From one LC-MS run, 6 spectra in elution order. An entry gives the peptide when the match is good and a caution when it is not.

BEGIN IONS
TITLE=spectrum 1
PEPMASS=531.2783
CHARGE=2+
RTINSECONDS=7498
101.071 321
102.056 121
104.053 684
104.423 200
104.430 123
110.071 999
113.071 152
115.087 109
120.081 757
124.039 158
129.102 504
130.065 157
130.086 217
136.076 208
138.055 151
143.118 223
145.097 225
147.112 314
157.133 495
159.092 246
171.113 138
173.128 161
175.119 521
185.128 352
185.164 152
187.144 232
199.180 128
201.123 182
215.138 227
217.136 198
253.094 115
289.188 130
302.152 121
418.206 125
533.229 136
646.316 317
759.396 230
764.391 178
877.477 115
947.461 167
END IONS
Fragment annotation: 104.05 is M immonium; 175.12 is y1; 646.32 is y5; 759.40 is y6; 143.12 is a2; 947.46 is y8; 171.11 is b2; 533.23 is y4; 418.21 is y3; 302.15 is b3; 102.06 is E immonium
Peptide: LGMLLDENR via the M+1 peak (99%)
Calculated mass: 1059.5383 Da; Source protein: Hydrolase (BB1518, A0A0H3LPR7); Residues: 14-22

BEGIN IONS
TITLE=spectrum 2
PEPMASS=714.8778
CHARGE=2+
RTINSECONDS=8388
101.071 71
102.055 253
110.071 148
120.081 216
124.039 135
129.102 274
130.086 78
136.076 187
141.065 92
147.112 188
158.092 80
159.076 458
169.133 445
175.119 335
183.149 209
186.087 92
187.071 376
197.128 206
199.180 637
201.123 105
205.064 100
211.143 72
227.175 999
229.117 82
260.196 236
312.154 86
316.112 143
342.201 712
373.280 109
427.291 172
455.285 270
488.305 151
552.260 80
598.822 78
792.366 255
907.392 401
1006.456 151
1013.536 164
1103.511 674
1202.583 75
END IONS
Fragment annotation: 227.18 is b2; 1103.51 is y10; 199.18 is a2; 907.39 is y8; 175.12 is y1; 792.37 is y7; 102.06 is E immonium; 1006.46 is y9; 312.15 is int(PVD); 552.26 is y10^2; 158.09 is y1-NH3; 1202.58 is y11
Peptide: ILVPVDGSEC(+71.04)AVR (65%) / something unlisted (35%)

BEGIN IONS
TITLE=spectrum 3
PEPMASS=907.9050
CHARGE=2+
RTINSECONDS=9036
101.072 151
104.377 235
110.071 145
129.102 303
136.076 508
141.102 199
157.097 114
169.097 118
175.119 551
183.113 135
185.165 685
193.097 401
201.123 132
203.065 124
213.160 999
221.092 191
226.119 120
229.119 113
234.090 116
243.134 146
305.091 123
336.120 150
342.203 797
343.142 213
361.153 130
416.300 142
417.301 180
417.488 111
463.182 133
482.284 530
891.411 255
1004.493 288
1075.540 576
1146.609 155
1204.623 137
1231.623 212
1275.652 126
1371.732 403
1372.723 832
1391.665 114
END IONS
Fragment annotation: 1075.54 is y9; 175.12 is y1; 482.28 is y4; 136.08 is Y immonium; 193.10 is a2; 1004.49 is y8; 891.41 is y7; 1231.62 is y11; 221.09 is b2; 336.12 is b3; 110.07 is H immonium; 305.09 is int(SC(+57.02)G); 1391.67 is y12
Peptide: GYDSC(+57.02)GVALYMDGHLR via the M+1 peak (99%)
Calculated mass: 1812.7923 Da; Source protein: Glutamine--fructose-6-phosphate aminotransferase [isomerizing] (glmS, Q7WE36); Residues: 28-43

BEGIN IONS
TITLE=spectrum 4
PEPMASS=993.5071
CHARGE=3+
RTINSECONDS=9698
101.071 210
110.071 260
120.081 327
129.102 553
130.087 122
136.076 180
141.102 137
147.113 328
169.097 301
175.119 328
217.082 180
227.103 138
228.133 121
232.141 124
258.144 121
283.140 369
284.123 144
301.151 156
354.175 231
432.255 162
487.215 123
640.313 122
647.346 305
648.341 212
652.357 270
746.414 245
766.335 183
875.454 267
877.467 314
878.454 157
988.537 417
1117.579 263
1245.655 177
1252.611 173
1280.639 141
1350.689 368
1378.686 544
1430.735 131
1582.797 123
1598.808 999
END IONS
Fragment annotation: 1598.81 is y15; 1378.69 is b13; 988.54 is y9; 283.14 is int(PAN); 1350.69 is a13; 175.12 is y1; 120.08 is F immonium; 647.35 is y6; 169.10 is int(PA); 652.36 is b5; 875.45 is y8; 1117.58 is y10; 746.41 is y7; 354.18 is int(PANA); 101.07 is Q immonium; 136.08 is Y immonium; 1245.66 is y11; 432.26 is y4; 878.45 is b7; 284.12 is int(PEG); 227.10 is int(PE); 141.10 is int(PA-CO); 1430.74 is y13; 232.14 is y2; 640.31 is b12^2; 258.14 is int(SLG)
Peptide: RYFGKPEGMAAAVPANAQELEVSQSLGR via the M+2 peak (99%)
Calculated mass: 2975.4923 Da; Source protein: PF10670 domain protein (L490_3120, A0ABR4RAD0); Residues: 118-145

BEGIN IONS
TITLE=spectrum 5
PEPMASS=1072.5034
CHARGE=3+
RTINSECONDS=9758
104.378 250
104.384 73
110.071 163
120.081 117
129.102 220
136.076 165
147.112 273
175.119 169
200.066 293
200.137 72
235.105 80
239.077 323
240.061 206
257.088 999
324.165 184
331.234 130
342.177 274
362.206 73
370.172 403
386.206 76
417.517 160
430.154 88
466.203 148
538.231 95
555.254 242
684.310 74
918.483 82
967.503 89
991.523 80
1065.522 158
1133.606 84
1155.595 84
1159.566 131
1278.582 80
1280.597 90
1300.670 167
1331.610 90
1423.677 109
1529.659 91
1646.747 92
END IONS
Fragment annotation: 257.09 is b3; 370.17 is b4; 239.08 is b3-H2O; 200.07 is b2; 342.18 is a4; 147.11 is y1; 555.25 is b6; 129.10 is y1-H2O; 240.06 is b3-NH3; 1300.67 is y12; 136.08 is Y immonium; 110.07 is H immonium; 466.20 is b5-H2O; 1159.57 is y22^2; 331.23 is y3; 1423.68 is y27^2; 538.23 is b6-NH3; 430.15 is int(NADE); 918.48 is y8
Peptide: (+27.99)-NGGINADEVSYVNAHGTSTPLGDKNETDALK (40%) / something unlisted (60%)

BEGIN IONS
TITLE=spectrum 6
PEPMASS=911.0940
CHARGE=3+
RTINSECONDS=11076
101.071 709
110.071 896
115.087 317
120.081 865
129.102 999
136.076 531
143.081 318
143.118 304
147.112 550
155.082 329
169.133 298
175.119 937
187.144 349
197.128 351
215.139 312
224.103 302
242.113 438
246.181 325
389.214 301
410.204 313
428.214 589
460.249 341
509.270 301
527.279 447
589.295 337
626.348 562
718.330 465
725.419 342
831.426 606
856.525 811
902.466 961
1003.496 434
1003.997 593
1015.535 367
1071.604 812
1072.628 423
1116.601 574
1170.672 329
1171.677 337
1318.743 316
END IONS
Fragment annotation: 129.10 is y1-H2O; 902.47 is y8; 110.07 is H immonium; 101.07 is Q immonium; 831.43 is y7; 1116.60 is y10; 147.11 is y1; 136.08 is Y immonium; 718.33 is y6; 1015.54 is y9; 460.25 is y4; 589.30 is y5; 389.21 is y3
Peptide: TGPQSHYGEDMQNGLTLALEEANQK (90%)
Calculated mass: 2730.2555 Da; Source protein: Receptor family ligand-binding protein (L490_1822, A0ABR4RCL6); Residues: 69-93

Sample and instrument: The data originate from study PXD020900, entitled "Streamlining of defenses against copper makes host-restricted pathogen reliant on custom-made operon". Biological source: Bordetella bronchiseptica. The study examines how Bordetella species cope with copper excess. Bacteria grown in Stainer-Scholte medium with or without 2 mM CuSO4 were analysed by shotgun proteomics of soluble and insoluble fractions to find copper-induced proteins. French press lysis; ultracentrifugation into soluble and insoluble fractions; short SDS-PAGE stacking, one gel slice per sample, in-gel trypsin digestion; nanoLC C18 500 mm, 170 min gradient; Q Exactive HCD top-15 DDA. Sample conditions: material: cells; medium: Stainer-Scholte medium. Protease used: trypsin. The instrument used was Q Exactive.